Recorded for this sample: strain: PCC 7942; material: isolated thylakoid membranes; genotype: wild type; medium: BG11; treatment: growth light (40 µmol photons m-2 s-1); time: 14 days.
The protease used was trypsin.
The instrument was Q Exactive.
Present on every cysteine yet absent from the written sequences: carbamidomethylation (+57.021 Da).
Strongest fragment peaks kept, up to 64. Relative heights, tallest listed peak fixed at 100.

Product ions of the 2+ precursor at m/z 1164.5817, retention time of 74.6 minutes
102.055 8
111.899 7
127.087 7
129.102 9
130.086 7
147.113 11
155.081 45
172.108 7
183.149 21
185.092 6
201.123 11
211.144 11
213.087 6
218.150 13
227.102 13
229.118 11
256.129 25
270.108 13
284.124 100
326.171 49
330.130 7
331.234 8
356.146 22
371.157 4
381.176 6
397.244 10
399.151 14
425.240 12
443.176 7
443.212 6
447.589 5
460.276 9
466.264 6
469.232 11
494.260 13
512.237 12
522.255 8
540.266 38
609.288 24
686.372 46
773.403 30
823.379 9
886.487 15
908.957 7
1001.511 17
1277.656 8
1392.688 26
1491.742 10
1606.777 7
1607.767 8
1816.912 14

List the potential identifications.
1) IDPGEPLDVDIYDLSPEELAK: 0.99

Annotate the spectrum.
E immonium 102.055
internal-PG-CO 127.087
y1-H2O 129.102
y1-NH3 130.086
y1 147.113
internal-PG 155.081
internal-PL-CO 183.149
internal-SP 185.092
a2 201.123
internal-PL 211.144
internal-DP 213.087
y2 218.150
internal-EP 227.102
b2 229.118
internal-DPG 270.108
internal-PGE 284.124
b3 326.171
internal-DVD 330.130
y3 331.234
internal-PEE 356.146
internal-PGEP 381.176
internal-DPGE 399.151
internal-PLDV 425.240
internal-SPEE 443.176
internal-LDVD 443.212
y4 460.276
internal-PEEL 469.232
internal-PGEPL 494.260
b5 512.237
internal-PLDVD 540.266
b6 609.288
y6 686.372
y7 773.403
y8 886.487
y16++ 908.957
y9 1001.511
y11 1277.656
y12 1392.688
y14 1606.777
y14 isotope 1607.767
y16 1816.912